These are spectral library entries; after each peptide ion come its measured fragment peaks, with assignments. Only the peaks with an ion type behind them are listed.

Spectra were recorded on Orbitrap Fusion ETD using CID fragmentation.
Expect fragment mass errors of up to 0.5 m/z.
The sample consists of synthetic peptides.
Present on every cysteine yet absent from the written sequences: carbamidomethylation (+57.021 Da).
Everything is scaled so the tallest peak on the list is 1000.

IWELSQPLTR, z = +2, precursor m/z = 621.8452
272.04[116] [a2]
276.13[38] [y2]
300.07[459] [b2]
401.10[132] [a3]
429.11[374] [b3]
429.94[47] [b3 iso1]
486.20[848] [y4]
487.20[96] [y4 iso1]
514.22[60] [a4]
542.23[295] [b4]
543.32[59] [b4 iso1]
565.40[121] [y9 2+]
596.30[57] [y5-H2O]
611.22[70] [b5-H2O]
612.91[432] [precursor-H2O 2+]
614.27[363] [y5]
615.24[33] [y5 iso1]
629.21[33] [b5]
701.32[662] [y6]
702.35[85] [y6 iso1]
739.36[117] [b6-H2O]
757.27[408] [b6]
758.26[106] [b6 iso1]
814.43[396] [y7]
815.35[95] [y7 iso1]
925.43[27] [y8-H2O]
943.45[1000] [y8]
944.36[223] [y8 iso1]
967.41[52] [b8]
1068.45[57] [b9]
Probability: 0.99

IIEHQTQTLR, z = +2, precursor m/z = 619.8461
199.06[100] [a2]
227.05[65] [b2]
288.12[60] [y2]
389.19[104] [y3]
442.18[729] [y7 2+]
465.24[102] [a4]
493.23[218] [b4]
494.28[42] [b4 iso1]
497.87[757] [y8-H2O 2+]
506.78[502] [y8 2+]
517.25[160] [y4]
563.25[305] [y9 2+]
600.25[53] [y5-H2O]
601.34[248] [y5-NH3]
610.57[1000] [precursor-H2O 2+]
722.24[68] [b6]
728.30[76] [y6-H2O]
729.32[129] [y6-NH3]
746.34[601] [y6]
747.26[126] [y6 iso1]
850.34[81] [b7]
883.39[420] [y7]
884.36[67] [y7 iso1]
994.37[59] [y8-H2O]
1012.39[440] [y8]
1013.40[124] [y8 iso1]
1046.51[79] [b9-H2O]
1064.45[93] [b9]
Probability: 0.99

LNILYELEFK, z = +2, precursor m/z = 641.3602
228.06[33] [b2]
341.14[35] [b3]
454.18[21] [b4]
584.86[23] [y9 2+]
632.07[1000] [precursor-H2O 2+]
665.30[25] [y5]
828.37[103] [y6]
829.29[19] [y6 iso1]
941.39[76] [y7]
942.33[18] [y7 iso1]
1054.51[50] [y8]
Probability: 0.98

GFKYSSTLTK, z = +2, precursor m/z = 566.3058
177.08[24] [a2]
248.02[38] [y2]
315.07[23] [b3-H2O]
333.12[62] [b3]
361.18[37] [y3]
462.22[42] [y4]
464.32[593] [y8 2+]
468.32[25] [a4]
478.17[82] [b4-H2O]
496.16[197] [b4]
497.16[37] [b4 iso1]
537.67[36] [y9 2+]
549.20[205] [y5]
550.27[40] [y5 iso1]
557.11[371] [precursor-H2O 2+]
583.25[41] [b5]
636.26[454] [y6]
637.30[70] [y6 iso1]
670.27[18] [b6]
771.16[22] [b7]
781.28[61] [y7-H2O]
799.32[1000] [y7]
800.32[191] [y7 iso1]
866.29[52] [b8-H2O]
884.36[71] [b8]
885.46[14] [b8 iso1]
927.41[139] [y8]
928.38[29] [y8 iso1]
985.35[97] [b9]
986.37[15] [b9 iso1]
Probability: 0.99

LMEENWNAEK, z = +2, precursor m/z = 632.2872
217.09[149] [a2]
245.05[134] [b2]
258.12[20] [y2-H2O]
347.09[74] [y3]
374.18[59] [b3]
461.17[182] [y4]
462.22[21] [y4 iso1]
503.20[65] [b4]
510.29[77] [y8 2+]
575.69[115] [y9 2+]
600.14[32] [b5-NH3]
617.12[65] [b5]
623.05[102] [precursor-H2O 2+]
647.24[128] [y5]
648.27[19] [y5 iso1]
761.29[181] [y6]
762.24[40] [y6 iso1]
786.35[51] [b6-NH3]
803.31[53] [b6]
804.39[15] [b6 iso1]
872.31[21] [y7-H2O]
890.33[247] [y7]
891.32[57] [y7 iso1]
900.28[24] [b7-NH3]
917.35[27] [b7]
971.38[45] [b8-NH3]
988.36[41] [b8]
1001.38[48] [y8-H2O]
1019.30[1000] [y8]
1020.29[185] [y8 iso1]
1100.41[31] [b9-NH3]
1117.32[67] [b9]
1118.33[21] [b9 iso1]
Probability: 0.99

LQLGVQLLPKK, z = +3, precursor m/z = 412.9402
225.18[51] [b2-NH3]
242.19[146] [b2]
372.27[91] [y3]
373.28[22] [y3 iso1]
395.23[39] [b4-NH3]
396.23[12] [b4-NH3 iso1]
442.02[161] [y8 2+]
485.36[32] [y4]
498.56[1000] [y9 2+]
511.29[25] [b5]
562.61[125] [y10 2+]
598.35[39] [y5]
599.37[13] [y5 iso1]
639.33[21] [b6]
752.35[30] [b7]
753.38[12] [b7 iso1]
Probability: 0.99